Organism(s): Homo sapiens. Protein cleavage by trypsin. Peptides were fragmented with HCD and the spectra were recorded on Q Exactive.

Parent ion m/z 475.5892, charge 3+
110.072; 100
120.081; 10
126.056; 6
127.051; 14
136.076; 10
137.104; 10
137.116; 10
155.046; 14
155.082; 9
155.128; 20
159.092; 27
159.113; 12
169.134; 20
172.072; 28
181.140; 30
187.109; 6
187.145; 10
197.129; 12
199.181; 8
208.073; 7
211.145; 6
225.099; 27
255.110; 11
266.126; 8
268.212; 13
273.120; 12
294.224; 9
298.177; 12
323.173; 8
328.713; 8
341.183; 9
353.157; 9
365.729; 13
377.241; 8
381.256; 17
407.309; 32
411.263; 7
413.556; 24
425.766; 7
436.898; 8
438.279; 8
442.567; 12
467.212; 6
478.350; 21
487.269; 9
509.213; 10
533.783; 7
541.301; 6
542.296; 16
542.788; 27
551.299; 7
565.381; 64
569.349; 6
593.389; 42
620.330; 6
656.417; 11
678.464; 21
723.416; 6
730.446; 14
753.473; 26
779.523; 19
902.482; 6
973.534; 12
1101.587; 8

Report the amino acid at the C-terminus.
Residue: arginine (R).

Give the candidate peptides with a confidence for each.
VSHQAGDHWLIR[+6.0201] (99%)

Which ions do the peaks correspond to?
imm(H) (110.072) | imm(W) (159.092) | a2 (159.113) | y1 (181.140) | b2 (187.109) | y2 (294.224) | internal SHQ (353.157) | y5++ (365.729) | y3 (407.309) | y10+++ (413.556) | y11+++ (442.567) | y8++ (487.269) | y9-H2O++ (542.296) | y9-NH3++ (542.788) | y9++ (551.299) | y4 (593.389) | y5 (730.446) | y8 (973.534) | y9 (1101.587)